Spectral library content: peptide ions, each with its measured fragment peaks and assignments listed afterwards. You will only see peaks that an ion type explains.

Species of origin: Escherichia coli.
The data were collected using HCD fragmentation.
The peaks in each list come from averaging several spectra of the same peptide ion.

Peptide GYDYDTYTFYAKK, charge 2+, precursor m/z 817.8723
129.102  289 y1-H2O
130.086  131 y1-NH3
136.076  876 imm(Y)
147.113  186 y1
193.097  999 a2
200.139  73 int AK
221.092  432 b2
275.208  121 y2
336.119  617 b3
346.245  152 y3
394.125  98 int DYD
509.309  161 y4
650.315  121 y10++
656.377  130 y5
707.829  134 y11++
757.425  229 y6
920.489  228 y7
1021.534  328 y8
1136.561  435 y9
1299.625  198 y10
1414.645  201 y11
How sure: confident

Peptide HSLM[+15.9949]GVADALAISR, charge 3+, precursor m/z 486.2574
110.071  574 imm(H)
112.087  137 imm(R-NH3)
129.102  669 int GV-CO
143.118  156 int VA-CO
157.097  94 int GV
158.093  158 y1-NH3
171.113  101 int VA
175.119  746 y1
225.098  256 b2
243.113  271 b4++
245.125  323 y2-NH3
256.167  60 int ALA
258.109  113 int ADA
262.152  180 y2
271.623  72 b5++
320.172  71 b3-H2O
321.159  86 b6++
338.182  338 b3
358.211  136 y3-NH3
375.235  362 y3
446.272  999 y4
478.243  134 b5-CH4SO
542.239  586 b5
559.358  481 y5
613.317  141 a6
630.395  337 y6
641.309  198 b6
745.420  324 y7
763.376  85 b8-CH4SO
816.458  292 y8
827.375  232 b8
898.417  115 b9
How sure: confident

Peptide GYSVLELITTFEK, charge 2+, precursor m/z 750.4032
120.081  344 imm(F)
129.102  233 y1-H2O
130.087  197 y1-NH3
136.076  640 imm(Y)
147.113  382 y1
159.113  298 int SV-CO
185.165  115 int VL-CO
187.108  201 int SV
193.098  971 a2
197.129  75 int IT-H2O
199.181  150 int LI-CO
213.160  100 int VL
215.139  190 int IT
221.092  602 b2
227.176  92 int LI
249.124  66 int TF
251.103  45 int YS
258.145  147 y2-H2O
276.156  168 y2
277.119  66 int FE
282.181  93 int SVL-H2O
290.114  999 b3-H2O
300.192  66 int SVL
308.124  584 b3
379.198  83 a4
389.182  413 b4-H2O
407.194  85 b4
423.225  325 y3
429.235  74 int SVLE
479.213  76 int TTFE
502.267  61 b5-H2O
524.274  373 y4
607.310  54 y5-H2O
625.320  709 y5
738.404  517 y6
851.489  553 y7
962.520  114 y8-H2O
980.531  786 y8
1093.615  876 y9
1192.682  143 y10
1279.717  182 y11
How sure: confident